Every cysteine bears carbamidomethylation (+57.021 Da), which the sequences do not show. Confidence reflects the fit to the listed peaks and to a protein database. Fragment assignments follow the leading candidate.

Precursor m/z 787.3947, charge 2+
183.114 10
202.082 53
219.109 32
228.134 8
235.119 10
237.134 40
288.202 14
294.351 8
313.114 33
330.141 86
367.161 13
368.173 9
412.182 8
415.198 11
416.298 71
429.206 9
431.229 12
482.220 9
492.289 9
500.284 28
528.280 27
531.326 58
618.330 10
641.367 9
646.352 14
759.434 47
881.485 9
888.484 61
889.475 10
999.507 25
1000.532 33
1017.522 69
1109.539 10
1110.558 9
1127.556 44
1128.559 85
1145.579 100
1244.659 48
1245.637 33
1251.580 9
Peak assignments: 1145.579 y9, 330.141 b3, 1128.559 y9-NH3, 416.298 y3, 1017.522 y8, 888.484 y7, 531.326 y4, 202.082 b2, 1244.659 y10, 759.434 y6, 313.114 b3-NH3, 999.507 y8-H2O, 646.352 y5, 429.206 b4, 228.134 internal QV, 412.182 b4-NH3
Plausible peptides:
1. SNQVQEELDDLKR (prob. 0.99)
Mods: none; Chemical formula: C64H108N20O26; Calculated mass: 1572.7744 Da; Mass error: +0.3 ppm; Matched intensity: 66%; Cleavages seen: 9 of 12; Source protein: Uncharacterized protein (LMXM_14_1220, E9APW9); Residues: 467-479; Species: Leishmania mexicana; Precursor neutral mass: 1572.775 Da

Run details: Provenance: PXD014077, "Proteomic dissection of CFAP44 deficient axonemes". The sample was obtained from Leishmania mexicana MHOM/GT/2001/U1103. Conditions of this sample: strain: MHOM/GT/2001/U1103 Cas9 T7; material: flagellar skeletons (axonemes) of promastigotes; genotype: parental (Cas9 T7); extract: detergent- and salt-insoluble flagellar skeleton fraction. The peptides result from digestion with trypsin. Measured on Q Exactive (HCD).